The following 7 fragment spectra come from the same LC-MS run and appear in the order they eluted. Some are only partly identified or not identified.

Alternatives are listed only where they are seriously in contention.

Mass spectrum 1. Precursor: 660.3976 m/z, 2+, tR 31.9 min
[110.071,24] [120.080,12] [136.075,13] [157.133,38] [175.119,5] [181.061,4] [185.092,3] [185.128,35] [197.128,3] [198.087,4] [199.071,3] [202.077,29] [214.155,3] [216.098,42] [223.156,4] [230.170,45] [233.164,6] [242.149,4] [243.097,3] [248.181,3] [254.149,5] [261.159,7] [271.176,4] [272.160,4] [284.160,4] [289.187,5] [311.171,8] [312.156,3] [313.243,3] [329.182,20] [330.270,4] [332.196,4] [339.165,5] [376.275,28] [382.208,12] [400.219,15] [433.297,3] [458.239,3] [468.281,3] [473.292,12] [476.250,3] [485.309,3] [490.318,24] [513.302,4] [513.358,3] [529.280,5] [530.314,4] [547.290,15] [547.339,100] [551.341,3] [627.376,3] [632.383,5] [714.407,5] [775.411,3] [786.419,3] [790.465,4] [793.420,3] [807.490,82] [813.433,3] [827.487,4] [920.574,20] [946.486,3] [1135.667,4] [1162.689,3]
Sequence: AISQIFIGNK(+229.16) - 0.99
Theoretical neutral mass: 1318.7812 Da
Peak labels:
[110.071,24](?) [120.080,12](F immonium) [136.075,13](?) [157.133,38](a2) [175.119,5](?) [181.061,4](?) [185.092,3](?) [185.128,35](b2) [197.128,3](?) [198.087,4](int SQ-H2O) [199.071,3](?) [202.077,29](?) [214.155,3](int QI-CO) [216.098,42](int SQ) [223.156,4](?) [230.170,45](whole tag) [233.164,6](int IF-CO) [242.149,4](int QI) [243.097,3](?) [248.181,3](?) [254.149,5](b3-H2O) [261.159,7](int IF) [271.176,4](?) [272.160,4](b3) [284.160,4](?) [289.187,5](?) [311.171,8](int ISQ-H2O) [312.156,3](?) [313.243,3](?) [329.182,20](int ISQ) [330.270,4](?) [332.196,4](?) [339.165,5](?) [376.275,28](y1) [382.208,12](b4-H2O) [400.219,15](b4) [433.297,3](?) [458.239,3](?) [468.281,3](?) [473.292,12](y2-NH3) [476.250,3](int SQIF) [485.309,3](a5) [490.318,24](y2) [513.302,4](b5) [513.358,3](?) [529.280,5](?) [530.314,4](y3-NH3) [547.290,15](?) [547.339,100](y3) [551.341,3](?) [627.376,3](?) [632.383,5](?) [714.407,5](?) [775.411,3](?) [786.419,3](?) [790.465,4](y5-NH3) [793.420,3](?) [807.490,82](y5) [813.433,3](?) [827.487,4](?) [920.574,20](y6) [946.486,3](?) [1135.667,4](y8) [1162.689,3](?)

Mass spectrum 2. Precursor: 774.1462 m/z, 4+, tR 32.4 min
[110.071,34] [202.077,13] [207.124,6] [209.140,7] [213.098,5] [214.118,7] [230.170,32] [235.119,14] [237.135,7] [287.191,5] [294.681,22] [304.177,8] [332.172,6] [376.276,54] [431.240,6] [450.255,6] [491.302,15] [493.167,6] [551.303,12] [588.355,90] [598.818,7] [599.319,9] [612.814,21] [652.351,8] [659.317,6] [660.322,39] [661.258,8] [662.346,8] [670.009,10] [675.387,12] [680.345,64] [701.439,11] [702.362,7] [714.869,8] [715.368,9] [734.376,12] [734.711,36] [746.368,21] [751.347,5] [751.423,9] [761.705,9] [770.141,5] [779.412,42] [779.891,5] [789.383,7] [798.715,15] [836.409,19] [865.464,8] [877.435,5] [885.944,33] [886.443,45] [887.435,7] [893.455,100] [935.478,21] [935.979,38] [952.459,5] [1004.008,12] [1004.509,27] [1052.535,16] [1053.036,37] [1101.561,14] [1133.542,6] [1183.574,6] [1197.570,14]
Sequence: (+229.16)-GYTEVNPPHVVNEASGFGTGQLPDK(+229.16) with a sodium ion in place of a proton (+21.982 Da) (unlocalised) - 0.90
Peak labels:
[110.071,34](H immonium) [202.077,13](?) [207.124,6](int PH-CO) [209.140,7](int HV-CO) [213.098,5](?) [214.118,7](int VN) [230.170,32](whole tag) [235.119,14](int PH) [237.135,7](int HV) [287.191,5](b1) [294.681,22](y3++) [304.177,8](?) [332.172,6](int PPH) [376.276,54](y1) [431.240,6](int PPHV) [450.255,6](b2) [491.302,15](y2) [493.167,6](?) [551.303,12](b3) [588.355,90](y3) [598.818,7](?) [599.319,9](?) [612.814,21](b9++) [652.351,8](a4) [659.317,6](?) [660.322,39](?) [661.258,8](?) [662.346,8](b10++) [670.009,10](?) [675.387,12](?) [680.345,64](b4) [701.439,11](y4) [702.362,7](?) [714.869,8](?) [715.368,9](?) [734.376,12](y19+++) [734.711,36](?) [746.368,21](?) [751.347,5](?) [751.423,9](a5) [761.705,9](?) [770.141,5](?) [779.412,42](b5) [779.891,5](?) [789.383,7](?) [798.715,15](?) [836.409,19](y14++) [865.464,8](a6) [877.435,5](y15-NH3++) [885.944,33](y15++) [886.443,45](y15++ iso1) [887.435,7](?) [893.455,100](b6) [935.478,21](y16++) [935.979,38](y16++ iso1) [952.459,5](?) [1004.008,12](y17++) [1004.509,27](y17++ iso1) [1052.535,16](y18++) [1053.036,37](y18++ iso1) [1101.561,14](?) [1133.542,6](?) [1183.574,6](?) [1197.570,14](?)

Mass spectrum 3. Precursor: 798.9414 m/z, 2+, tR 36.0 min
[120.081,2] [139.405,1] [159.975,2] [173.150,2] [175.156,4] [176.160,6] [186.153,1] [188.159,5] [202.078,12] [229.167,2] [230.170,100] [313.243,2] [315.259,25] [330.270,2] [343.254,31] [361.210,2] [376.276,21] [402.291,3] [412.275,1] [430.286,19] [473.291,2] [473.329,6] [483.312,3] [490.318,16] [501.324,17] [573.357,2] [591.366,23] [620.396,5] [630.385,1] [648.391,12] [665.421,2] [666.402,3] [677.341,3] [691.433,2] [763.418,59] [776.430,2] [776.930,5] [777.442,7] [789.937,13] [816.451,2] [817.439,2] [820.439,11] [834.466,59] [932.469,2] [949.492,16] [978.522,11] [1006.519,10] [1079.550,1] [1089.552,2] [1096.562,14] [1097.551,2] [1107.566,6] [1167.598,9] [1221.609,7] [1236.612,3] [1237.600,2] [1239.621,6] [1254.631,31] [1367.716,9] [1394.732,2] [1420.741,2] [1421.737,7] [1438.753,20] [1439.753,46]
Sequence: (+229.16)-ISAFN(+0.98)GWTNK(+229.16) - 0.99
Theoretical neutral mass: 1595.8713 Da
Peak labels:
[120.081,2](F immonium) [139.405,1](?) [159.975,2](?) [173.150,2](?) [175.156,4](?) [176.160,6](?) [186.153,1](?) [188.159,5](?) [202.078,12](?) [229.167,2](?) [230.170,100](whole tag) [313.243,2](?) [315.259,25](a1) [330.270,2](?) [343.254,31](b1) [361.210,2](?) [376.276,21](y1) [402.291,3](a2) [412.275,1](b2-H2O) [430.286,19](b2) [473.291,2](y2-NH3) [473.329,6](a3) [483.312,3](b3-H2O) [490.318,16](y2) [501.324,17](b3) [573.357,2](y3-H2O) [591.366,23](y3) [620.396,5](a4) [630.385,1](b4-H2O) [648.391,12](b4) [665.421,2](?) [666.402,3](?) [677.341,3](?) [691.433,2](?) [763.418,59](b5) [776.430,2](?) [776.930,5](?) [777.442,7](y4) [789.937,13](precursor-H2O++) [816.451,2](y5-H2O) [817.439,2](y5-NH3) [820.439,11](b6) [834.466,59](y5) [932.469,2](y6-NH3) [949.492,16](y6) [978.522,11](a7) [1006.519,10](b7) [1079.550,1](?) [1089.552,2](b8-H2O) [1096.562,14](y7) [1097.551,2](?) [1107.566,6](b8) [1167.598,9](y8) [1221.609,7](b9) [1236.612,3](y9-H2O) [1237.600,2](y9-NH3) [1239.621,6](?) [1254.631,31](y9) [1367.716,9](?) [1394.732,2](?) [1420.741,2](?) [1421.737,7](?) [1438.753,20](?) [1439.753,46](?)

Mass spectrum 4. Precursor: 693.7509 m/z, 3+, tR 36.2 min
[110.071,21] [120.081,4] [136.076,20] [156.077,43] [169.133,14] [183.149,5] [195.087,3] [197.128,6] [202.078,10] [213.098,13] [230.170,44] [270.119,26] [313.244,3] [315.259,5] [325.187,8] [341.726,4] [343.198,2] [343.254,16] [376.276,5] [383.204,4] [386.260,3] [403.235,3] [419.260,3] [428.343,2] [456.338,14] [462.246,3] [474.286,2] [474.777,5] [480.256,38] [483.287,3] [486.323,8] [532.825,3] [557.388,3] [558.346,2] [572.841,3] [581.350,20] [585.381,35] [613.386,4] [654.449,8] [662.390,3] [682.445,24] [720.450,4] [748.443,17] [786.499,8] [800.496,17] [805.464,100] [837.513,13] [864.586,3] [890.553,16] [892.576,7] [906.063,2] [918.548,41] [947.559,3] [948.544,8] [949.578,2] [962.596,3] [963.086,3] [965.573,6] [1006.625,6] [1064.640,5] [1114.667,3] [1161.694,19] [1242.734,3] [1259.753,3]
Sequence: (+229.16)-LIEYGIPVQK(+229.16)PIGGH - 0.99
Theoretical neutral mass: 2078.2294 Da | Termini: one end was not made by the enzyme
Peak labels:
[110.071,21](H immonium) [120.081,4](?) [136.076,20](Y immonium) [156.077,43](y1) [169.133,14](int PV-CO) [183.149,5](?) [195.087,3](y2-H2O) [197.128,6](int PV) [202.078,10](?) [213.098,13](y2) [230.170,44](whole tag) [270.119,26](y3) [313.244,3](?) [315.259,5](a1) [325.187,8](int PVQ) [341.726,4](?) [343.198,2](?) [343.254,16](b1) [376.276,5](?) [383.204,4](y4) [386.260,3](?) [403.235,3](?) [419.260,3](y6++) [428.343,2](a2) [456.338,14](b2) [462.246,3](?) [474.286,2](?) [474.777,5](y7-NH3++) [480.256,38](y5) [483.287,3](y7++) [486.323,8](int QK(+229.16)) [532.825,3](y8++) [557.388,3](a3) [558.346,2](?) [572.841,3](y9-NH3++) [581.350,20](y9++) [585.381,35](b3) [613.386,4](?) [654.449,8](?) [662.390,3](?) [682.445,24](int PVQK(+229.16)) [720.450,4](a4) [748.443,17](b4) [786.499,8](?) [800.496,17](b10++) [805.464,100](b5) [837.513,13](y6) [864.586,3](?) [890.553,16](a6) [892.576,7](int PVQK(+229.16)PI) [906.063,2](?) [918.548,41](b6) [947.559,3](?) [948.544,8](y7-NH3) [949.578,2](?) [962.596,3](?) [963.086,3](?) [965.573,6](y7) [1006.625,6](?) [1064.640,5](y8) [1114.667,3](b8) [1161.694,19](y9) [1242.734,3](b9) [1259.753,3](?)

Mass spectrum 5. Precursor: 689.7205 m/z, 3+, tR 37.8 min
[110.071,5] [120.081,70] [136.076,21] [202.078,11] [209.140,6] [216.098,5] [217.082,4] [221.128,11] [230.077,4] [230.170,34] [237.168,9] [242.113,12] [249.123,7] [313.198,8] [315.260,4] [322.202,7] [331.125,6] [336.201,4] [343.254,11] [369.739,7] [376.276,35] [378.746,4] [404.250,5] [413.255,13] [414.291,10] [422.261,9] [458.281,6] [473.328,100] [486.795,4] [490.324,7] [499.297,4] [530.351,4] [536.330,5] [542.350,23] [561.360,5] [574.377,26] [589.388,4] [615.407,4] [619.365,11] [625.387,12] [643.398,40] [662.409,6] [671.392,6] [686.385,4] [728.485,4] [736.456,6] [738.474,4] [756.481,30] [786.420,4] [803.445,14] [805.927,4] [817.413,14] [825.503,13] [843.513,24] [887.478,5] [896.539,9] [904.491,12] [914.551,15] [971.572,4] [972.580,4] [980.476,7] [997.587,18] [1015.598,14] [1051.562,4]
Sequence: (+229.16)-LAQTLSATFTNDTPK(+229.16) selected as M+1 - 0.99
Theoretical neutral mass: 2065.1461 Da
Peak labels:
[110.071,5](?) [120.081,70](F immonium) [136.076,21](?) [202.078,11](?) [209.140,6](?) [216.098,5](int TN) [217.082,4](int DT) [221.128,11](int TF-CO) [230.077,4](int ND) [230.170,34](whole tag) [237.168,9](y2++) [242.113,12](?) [249.123,7](int TF) [313.198,8](?) [315.260,4](a1) [322.202,7](?) [331.125,6](int TND) [336.201,4](y4-H2O++) [343.254,11](b1) [369.739,7](?) [376.276,35](y1) [378.746,4](?) [404.250,5](?) [413.255,13](?) [414.291,10](b2) [422.261,9](?) [458.281,6](?) [473.328,100](y2) [486.795,4](?) [490.324,7](?) [499.297,4](?) [530.351,4](?) [536.330,5](?) [542.350,23](b3) [561.360,5](?) [574.377,26](y3) [589.388,4](?) [615.407,4](a4) [619.365,11](?) [625.387,12](b4-H2O) [643.398,40](b4) [662.409,6](?) [671.392,6](y4-H2O) [686.385,4](?) [728.485,4](a5) [736.456,6](?) [738.474,4](b5-H2O) [756.481,30](b5) [786.420,4](y5-NH3) [803.445,14](y5) [805.927,4](?) [817.413,14](?) [825.503,13](b6-H2O) [843.513,24](b6) [887.478,5](?) [896.539,9](b7-H2O) [904.491,12](y6) [914.551,15](b7) [971.572,4](?) [972.580,4](?) [980.476,7](?) [997.587,18](b8-H2O) [1015.598,14](b8) [1051.562,4](y7)

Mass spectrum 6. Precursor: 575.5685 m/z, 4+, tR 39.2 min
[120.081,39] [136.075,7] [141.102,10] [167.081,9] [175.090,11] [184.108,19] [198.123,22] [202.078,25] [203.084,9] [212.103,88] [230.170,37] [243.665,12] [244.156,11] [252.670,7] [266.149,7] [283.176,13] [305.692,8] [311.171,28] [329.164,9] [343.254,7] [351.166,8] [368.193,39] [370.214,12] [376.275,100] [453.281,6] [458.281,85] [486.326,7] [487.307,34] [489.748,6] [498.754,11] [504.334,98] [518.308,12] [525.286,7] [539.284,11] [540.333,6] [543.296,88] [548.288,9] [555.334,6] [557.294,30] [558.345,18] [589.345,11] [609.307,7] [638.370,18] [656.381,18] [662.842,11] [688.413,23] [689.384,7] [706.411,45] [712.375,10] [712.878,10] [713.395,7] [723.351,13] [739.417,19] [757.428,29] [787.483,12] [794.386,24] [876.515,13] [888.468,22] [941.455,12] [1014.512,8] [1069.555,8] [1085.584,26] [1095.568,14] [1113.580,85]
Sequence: unidentified

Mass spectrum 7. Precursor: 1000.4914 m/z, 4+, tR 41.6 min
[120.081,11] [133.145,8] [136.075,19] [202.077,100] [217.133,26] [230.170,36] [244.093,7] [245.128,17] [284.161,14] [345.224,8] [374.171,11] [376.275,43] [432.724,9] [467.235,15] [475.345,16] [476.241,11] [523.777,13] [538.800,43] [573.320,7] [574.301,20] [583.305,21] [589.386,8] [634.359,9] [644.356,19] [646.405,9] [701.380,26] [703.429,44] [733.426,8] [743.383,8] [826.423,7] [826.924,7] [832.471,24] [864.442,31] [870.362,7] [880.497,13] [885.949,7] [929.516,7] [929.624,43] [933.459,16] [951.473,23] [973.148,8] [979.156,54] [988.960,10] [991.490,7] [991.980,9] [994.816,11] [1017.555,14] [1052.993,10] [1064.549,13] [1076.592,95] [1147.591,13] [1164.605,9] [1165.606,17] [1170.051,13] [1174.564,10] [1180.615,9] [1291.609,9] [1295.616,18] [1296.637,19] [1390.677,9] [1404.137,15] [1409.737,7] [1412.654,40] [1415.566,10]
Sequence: (+229.16)-QNTAGYSLTMINQSTDQFSLEQDVPFEGGNVK(+229.16) with a sodium ion in place of a proton (+21.982 Da); the site is not settled - 0.90
Peak labels:
[120.081,11](F immonium) [133.145,8](?) [136.075,19](Y immonium) [202.077,100](?) [217.133,26](int PF-CO) [230.170,36](whole tag) [244.093,7](int QD) [245.128,17](int PF) [284.161,14](?) [345.224,8](?) [374.171,11](int PFE) [376.275,43](y1) [432.724,9](?) [467.235,15](?) [475.345,16](y2) [476.241,11](?) [523.777,13](?) [538.800,43](y8++) [573.320,7](b3) [574.301,20](?) [583.305,21](?) [589.386,8](y3) [634.359,9](?) [644.356,19](b4) [646.405,9](y4) [701.380,26](b5) [703.429,44](y5) [733.426,8](?) [743.383,8](?) [826.423,7](?) [826.924,7](?) [832.471,24](y6) [864.442,31](b6) [870.362,7](?) [880.497,13](?) [885.949,7](?) [929.516,7](?) [929.624,43](?) [933.459,16](b7-H2O) [951.473,23](b7) [973.148,8](?) [979.156,54](?) [988.960,10](?) [991.490,7](?) [991.980,9](?) [994.816,11](?) [1017.555,14](?) [1052.993,10](?) [1064.549,13](b8) [1076.592,95](y8) [1147.591,13](b9-H2O) [1164.605,9](?) [1165.606,17](b9) [1170.051,13](?) [1174.564,10](y19++) [1180.615,9](?) [1291.609,9](?) [1295.616,18](y21++) [1296.637,19](b10) [1390.677,9](?) [1404.137,15](?) [1409.737,7](b11) [1412.654,40](?) [1415.566,10](?)

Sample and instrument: Organism of origin: Chryseobacterium sp. P567. Recorded for this sample: strain: WX1; material: cells; time: 24 h; medium: doxycycline degradation medium. Enzyme: trypsin. Fragmentation: HCD; instrument: Orbitrap Exploris 480.